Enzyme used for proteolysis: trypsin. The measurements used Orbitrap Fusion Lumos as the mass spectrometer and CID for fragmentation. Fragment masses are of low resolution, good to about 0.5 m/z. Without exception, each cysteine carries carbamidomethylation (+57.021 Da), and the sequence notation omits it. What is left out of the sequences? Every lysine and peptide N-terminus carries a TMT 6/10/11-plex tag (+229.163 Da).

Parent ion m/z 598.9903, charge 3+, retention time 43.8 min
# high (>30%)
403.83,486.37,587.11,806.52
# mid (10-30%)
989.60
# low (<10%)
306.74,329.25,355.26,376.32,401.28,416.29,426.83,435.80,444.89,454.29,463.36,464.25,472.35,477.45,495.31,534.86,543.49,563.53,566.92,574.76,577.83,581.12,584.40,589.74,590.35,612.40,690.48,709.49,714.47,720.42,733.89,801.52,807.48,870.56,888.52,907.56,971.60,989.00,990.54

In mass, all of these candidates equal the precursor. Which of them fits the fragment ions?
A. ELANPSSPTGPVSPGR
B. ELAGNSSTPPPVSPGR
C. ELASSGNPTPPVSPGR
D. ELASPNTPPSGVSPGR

B, which is ELAGNSSTPPPVSPGR. The counts of b and y ions that match are 7 for A, 16 for B, 11 for C and 7 for D.

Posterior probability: 99%
Labelled peaks: 416.29 [y4], 612.40 [y6 +PV], 709.49 [y7 +P], 355.26 [y7^2+], 806.52 [y8 +P], 403.83 [y8^2+], 907.56 [y9 +T], 888.52 [b7], 989.60 [b8 +T], 495.31 [b8^2+], 690.48 [b12^2+], 870.56 [b7-18], 486.37 [b8-18^2+], 534.86 [b9-18^2+], 807.48 [y8 13C], 990.54 [b8 13C]